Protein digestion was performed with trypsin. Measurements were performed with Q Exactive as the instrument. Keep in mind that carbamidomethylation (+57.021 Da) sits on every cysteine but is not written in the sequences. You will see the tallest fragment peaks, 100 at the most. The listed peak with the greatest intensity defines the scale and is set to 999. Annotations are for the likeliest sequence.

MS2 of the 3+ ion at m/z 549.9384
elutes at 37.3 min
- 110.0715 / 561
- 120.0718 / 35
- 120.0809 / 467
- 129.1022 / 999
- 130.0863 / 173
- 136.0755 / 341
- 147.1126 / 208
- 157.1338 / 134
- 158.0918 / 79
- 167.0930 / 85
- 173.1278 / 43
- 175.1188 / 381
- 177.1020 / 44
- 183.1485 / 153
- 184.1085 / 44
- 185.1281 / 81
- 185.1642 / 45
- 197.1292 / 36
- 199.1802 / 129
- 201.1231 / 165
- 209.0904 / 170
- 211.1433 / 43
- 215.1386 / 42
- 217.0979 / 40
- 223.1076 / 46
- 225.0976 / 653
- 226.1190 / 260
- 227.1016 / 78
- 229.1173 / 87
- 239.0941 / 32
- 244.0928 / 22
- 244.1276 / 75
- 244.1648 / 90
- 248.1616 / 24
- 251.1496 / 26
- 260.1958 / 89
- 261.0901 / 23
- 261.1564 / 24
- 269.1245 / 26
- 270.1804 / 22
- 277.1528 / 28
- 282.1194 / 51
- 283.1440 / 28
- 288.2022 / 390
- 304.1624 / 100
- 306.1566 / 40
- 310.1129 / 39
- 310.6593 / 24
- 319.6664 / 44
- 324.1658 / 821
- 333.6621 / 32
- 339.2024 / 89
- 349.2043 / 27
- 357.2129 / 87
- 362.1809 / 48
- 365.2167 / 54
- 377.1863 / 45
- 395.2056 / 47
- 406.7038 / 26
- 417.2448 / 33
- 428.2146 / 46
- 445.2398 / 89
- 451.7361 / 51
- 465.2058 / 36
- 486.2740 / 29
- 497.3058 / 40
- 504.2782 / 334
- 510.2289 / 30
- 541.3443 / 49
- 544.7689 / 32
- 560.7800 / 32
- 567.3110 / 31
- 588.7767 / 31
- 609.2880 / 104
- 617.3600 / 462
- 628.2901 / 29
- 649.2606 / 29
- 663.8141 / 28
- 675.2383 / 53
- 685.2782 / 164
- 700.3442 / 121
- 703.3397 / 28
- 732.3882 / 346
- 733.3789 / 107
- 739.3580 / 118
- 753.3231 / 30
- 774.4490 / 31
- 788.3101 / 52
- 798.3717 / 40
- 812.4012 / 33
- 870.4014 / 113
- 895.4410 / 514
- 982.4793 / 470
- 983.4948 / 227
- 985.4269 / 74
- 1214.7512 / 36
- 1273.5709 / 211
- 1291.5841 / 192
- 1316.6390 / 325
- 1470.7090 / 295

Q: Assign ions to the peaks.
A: 110.07 [imm. H] | 136.08 [imm. Y] | 158.09 [y(1)-NH3] | 175.12 [y(1)] | 226.12 [b(2)-H2O] | 227.10 [b(2)-NH3] | 244.13 [b(2)] | 282.12 [internal GHS] | 288.20 [y(2)] | 310.11 [internal N(+0.98)GH] | 333.66 [b(6)++] | 339.20 [b(3)-H2O] | 357.21 [b(3)] | 417.24 [y(3)] | 486.27 [y(4)-H2O] | 504.28 [y(4)] | 588.78 [y(10)++] | 617.36 [y(5)] | 732.39 [y(6)] | 895.44 [y(7)] | 982.48 [y(8)] | 1273.57 [y(11)-H2O] | 1291.58 [y(11)]

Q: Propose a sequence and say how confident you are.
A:
1. DKLN(+0.98)GHSYDISEIR (very high, 98%)